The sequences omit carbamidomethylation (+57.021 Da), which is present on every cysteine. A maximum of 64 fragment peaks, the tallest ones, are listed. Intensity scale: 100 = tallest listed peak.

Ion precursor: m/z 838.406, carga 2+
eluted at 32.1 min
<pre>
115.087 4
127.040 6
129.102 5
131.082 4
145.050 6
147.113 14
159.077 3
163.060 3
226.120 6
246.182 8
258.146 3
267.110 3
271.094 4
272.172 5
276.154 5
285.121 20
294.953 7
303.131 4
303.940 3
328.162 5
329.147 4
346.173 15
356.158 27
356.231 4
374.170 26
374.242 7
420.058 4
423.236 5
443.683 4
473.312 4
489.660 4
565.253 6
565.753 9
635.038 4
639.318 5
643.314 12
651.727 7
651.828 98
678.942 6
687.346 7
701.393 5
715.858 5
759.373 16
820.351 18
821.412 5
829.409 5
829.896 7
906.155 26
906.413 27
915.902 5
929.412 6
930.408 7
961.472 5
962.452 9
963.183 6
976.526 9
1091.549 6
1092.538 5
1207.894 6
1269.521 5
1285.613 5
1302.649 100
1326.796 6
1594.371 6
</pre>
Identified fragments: y1 +K = 147.11, y2 +V = 246.18, y3 +Q = 374.24, y4 +V = 473.31, y6 +NN = 701.39, y8 +FQ = 976.53, y9 +D = 1091.55, y11 +PN = 1302.65, y11^2 = 651.83, y12^2 +A = 687.35, y13^2 +G = 715.86, y14^2 +S = 759.37, b2 +SA = 159.08, b4 +SG = 303.13, b5 +A = 374.17, y1-H2O = 129.10, y3-H2O = 356.23, y11-NH3 = 1285.61, y11-NH3^2 = 643.31, b4-H2O = 285.12, b5-H2O = 356.16, a2 = 131.08, a5 = 346.17, p-H2O^2 = 829.41, p-NH3^2 = 829.90, internal GAP = 226.12, internal NNV = 328.16
Match: SASGAPNDFQNNVQVK
Conf.: 0.99
Modified residues: none | Explained intensity: 63% | Source protein: Protein OS-9 (OS9, Q13438)

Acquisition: Organism of origin: Homo sapiens. Fragmentation | HCD.